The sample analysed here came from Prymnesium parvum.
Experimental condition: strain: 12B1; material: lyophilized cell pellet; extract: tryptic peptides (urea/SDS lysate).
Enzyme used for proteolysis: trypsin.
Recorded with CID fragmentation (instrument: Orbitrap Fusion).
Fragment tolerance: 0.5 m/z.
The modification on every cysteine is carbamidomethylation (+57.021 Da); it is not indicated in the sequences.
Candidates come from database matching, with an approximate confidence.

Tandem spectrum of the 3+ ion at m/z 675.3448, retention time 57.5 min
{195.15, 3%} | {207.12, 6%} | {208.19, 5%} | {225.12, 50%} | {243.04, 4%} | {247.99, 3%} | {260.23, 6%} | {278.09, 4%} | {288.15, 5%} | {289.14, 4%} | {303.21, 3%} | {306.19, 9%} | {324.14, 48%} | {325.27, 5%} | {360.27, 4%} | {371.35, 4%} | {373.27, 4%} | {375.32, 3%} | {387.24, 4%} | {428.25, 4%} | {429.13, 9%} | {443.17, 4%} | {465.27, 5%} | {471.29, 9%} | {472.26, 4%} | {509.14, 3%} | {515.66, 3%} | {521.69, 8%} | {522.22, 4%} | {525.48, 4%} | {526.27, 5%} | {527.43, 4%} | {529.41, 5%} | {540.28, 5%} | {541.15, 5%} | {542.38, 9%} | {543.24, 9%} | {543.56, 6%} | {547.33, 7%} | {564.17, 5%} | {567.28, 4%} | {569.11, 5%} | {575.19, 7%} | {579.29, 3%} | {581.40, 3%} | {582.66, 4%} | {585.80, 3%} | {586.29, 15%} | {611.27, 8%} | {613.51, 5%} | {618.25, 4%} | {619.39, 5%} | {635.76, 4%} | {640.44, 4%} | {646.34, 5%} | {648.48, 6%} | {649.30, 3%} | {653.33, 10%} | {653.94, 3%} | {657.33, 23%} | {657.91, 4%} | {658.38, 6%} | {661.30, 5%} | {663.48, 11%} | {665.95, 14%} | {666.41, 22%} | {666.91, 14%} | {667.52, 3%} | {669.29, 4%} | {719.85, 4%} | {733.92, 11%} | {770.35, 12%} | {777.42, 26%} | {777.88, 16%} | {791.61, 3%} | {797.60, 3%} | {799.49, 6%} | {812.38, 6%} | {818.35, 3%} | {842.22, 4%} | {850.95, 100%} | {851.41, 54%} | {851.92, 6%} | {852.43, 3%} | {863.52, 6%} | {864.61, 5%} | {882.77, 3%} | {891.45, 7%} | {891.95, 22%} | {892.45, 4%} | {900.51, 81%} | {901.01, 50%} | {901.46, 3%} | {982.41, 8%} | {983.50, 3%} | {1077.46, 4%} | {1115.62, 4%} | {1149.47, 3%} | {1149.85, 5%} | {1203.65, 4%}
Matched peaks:
360.27 → y3 +NAR
586.29 → y5 +PE
770.35 → y7 +AI
982.41 → y9 +PD
733.92 → y13++
777.42 → y14++ +S
850.95 → y15++ +F
900.51 → y16++ +V
225.12 → b2 +SH
324.14 → b3 +V
471.29 → b4 +F
799.49 → b7 +SIQ
663.48 → b12++
719.85 → b13++ +I
207.12 → b2-H2O
306.19 → b3-H2O
540.28 → b5-H2O
653.33 → b6-H2O
891.95 → y16-NH3++ or y16-H2O++
983.50 → y9 M+1
Top hit: SHVFSIQSRPDAIPENAR, probability 0.99
PTMs: none | Calculated mass: 2023.0235 Da | Explained intensity: 45% | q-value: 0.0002 | Protein: Fibronectin type-III domain-containing protein (AB1Y20_011442, A0AB34ILV7) | Precursor neutral mass: 2023.013 Da